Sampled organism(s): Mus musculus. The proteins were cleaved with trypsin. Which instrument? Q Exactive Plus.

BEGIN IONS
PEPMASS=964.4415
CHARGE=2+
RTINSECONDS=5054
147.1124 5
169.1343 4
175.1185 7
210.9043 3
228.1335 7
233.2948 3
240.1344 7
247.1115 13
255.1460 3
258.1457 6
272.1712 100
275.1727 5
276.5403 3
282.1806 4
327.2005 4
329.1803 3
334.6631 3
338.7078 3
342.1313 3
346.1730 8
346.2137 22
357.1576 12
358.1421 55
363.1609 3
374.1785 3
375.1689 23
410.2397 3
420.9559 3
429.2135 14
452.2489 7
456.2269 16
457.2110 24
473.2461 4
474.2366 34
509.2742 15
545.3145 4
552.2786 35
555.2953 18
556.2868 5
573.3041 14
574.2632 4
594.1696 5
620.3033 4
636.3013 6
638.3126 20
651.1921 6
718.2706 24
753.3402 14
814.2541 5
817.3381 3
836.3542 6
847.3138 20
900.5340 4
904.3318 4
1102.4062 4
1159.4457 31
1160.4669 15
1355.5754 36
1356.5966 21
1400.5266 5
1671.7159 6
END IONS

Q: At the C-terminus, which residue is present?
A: Residue: lysine (K).

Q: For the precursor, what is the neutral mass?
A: 1926.868 Da, from (m/z − 1.00728) × 2.

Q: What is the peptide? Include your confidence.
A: QVM[+15.9949]VVPVGPTC[+47.9847]DEYAQK
How sure: probable, 90%

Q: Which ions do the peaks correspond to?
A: y1 at 147.1124 | y2 at 275.1727 | y4 at 509.2742 | y5 at 638.3126 | y6 at 753.3402 | y7 at 904.3318 | y10 at 1159.4457 | y12 at 1355.5754 | b2 at 228.1335 | b3 at 375.1689 | b4 at 474.2366 | b5 at 573.3041 | y2-NH3 at 258.1457 | y3-NH3 at 329.1803 | y5-H2O at 620.3033 | b3-H2O at 357.1576 | b3-NH3 at 358.1421 | b4-CH4SO at 410.2397 | b4-H2O at 456.2269 | b4-NH3 at 457.2110 | b5-H2O at 555.2953 | int. VM[+15.9949] at 247.1115 | int. PVGPT at 452.2489 | int. PTC[+47.9847]DE at 594.1696

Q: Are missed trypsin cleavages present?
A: Missed sites: 0.